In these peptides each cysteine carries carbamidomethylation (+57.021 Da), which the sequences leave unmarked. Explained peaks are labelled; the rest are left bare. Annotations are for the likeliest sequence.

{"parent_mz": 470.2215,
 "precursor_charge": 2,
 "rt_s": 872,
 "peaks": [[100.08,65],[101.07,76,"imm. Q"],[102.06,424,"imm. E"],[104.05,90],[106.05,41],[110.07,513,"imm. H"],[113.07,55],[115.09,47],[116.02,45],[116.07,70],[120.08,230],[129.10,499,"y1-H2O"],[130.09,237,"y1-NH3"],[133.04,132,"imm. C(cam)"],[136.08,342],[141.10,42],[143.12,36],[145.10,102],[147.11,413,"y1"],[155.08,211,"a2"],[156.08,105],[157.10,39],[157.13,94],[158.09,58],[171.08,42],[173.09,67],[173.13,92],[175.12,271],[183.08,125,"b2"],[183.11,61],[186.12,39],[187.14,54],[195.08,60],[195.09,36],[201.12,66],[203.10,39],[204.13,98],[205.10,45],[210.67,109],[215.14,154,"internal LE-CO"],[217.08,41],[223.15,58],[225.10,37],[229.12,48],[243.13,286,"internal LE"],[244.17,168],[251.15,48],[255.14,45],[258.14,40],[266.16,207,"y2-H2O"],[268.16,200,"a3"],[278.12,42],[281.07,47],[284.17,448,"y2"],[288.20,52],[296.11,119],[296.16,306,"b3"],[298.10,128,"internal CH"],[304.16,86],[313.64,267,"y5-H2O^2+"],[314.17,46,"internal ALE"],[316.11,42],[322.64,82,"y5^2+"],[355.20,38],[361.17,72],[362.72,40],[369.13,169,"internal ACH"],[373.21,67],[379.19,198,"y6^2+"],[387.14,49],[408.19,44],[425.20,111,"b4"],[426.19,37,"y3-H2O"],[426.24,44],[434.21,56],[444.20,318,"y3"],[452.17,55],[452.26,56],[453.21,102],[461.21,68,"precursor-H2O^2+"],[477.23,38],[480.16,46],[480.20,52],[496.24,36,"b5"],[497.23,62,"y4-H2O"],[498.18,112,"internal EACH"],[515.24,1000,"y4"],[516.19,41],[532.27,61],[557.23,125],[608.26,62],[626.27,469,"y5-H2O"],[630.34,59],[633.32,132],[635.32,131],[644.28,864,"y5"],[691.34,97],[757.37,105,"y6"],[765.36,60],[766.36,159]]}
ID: [-17.0265]-QALEACHK - 99%
Elemental formula: C39H62N12O13S; Intensity explained: 62%; From protein: S-(hydroxymethyl)glutathione dehydrogenase (LOC116288230, A0A6P8HDZ0); Position in protein: 280-287; Order taken from the database: Q1-A2

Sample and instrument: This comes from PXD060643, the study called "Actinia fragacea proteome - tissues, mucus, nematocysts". This sample is of Actinia fragacea origin. Sample details: extract: SDT buffer protein extract, trypsin digest. Digestion protease: trypsin. Mass spectrometer: Q Exactive HF.